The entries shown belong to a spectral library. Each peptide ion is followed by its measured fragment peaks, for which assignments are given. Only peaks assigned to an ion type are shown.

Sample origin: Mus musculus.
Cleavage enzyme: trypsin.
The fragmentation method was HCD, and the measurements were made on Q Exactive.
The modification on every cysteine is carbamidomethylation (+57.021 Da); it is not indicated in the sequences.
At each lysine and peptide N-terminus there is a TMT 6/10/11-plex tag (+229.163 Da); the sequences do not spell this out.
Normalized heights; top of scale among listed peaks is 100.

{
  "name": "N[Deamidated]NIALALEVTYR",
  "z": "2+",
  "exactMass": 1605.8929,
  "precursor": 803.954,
  "peaks": [[136.076,8,"immonium Y"],[158.092,6,"y1-NH3"],[175.119,21,"y1"],[185.129,5,"int IA"],[230.170,32,"cleaved tag"],[237.123,8,"int TY-CO"],[243.134,4,"int LE"],[265.118,3,"int TY"],[321.156,7,"y2-NH3"],[338.182,4,"y2"],[345.197,100,"b1"],[459.240,15,"b2"],[538.299,16,"y4"],[544.329,6,"a3"],[572.324,9,"b3"],[643.361,19,"b4"],[756.445,13,"b5"],[827.482,18,"b6"],[851.462,5,"y7"],[940.568,6,"b7"],[964.546,4,"y8"],[1035.584,5,"y9"],[1069.609,7,"b8"],[1245.688,4,"y11-NH3"],[1262.711,27,"y11"]]
}
Posterior probability: 0.99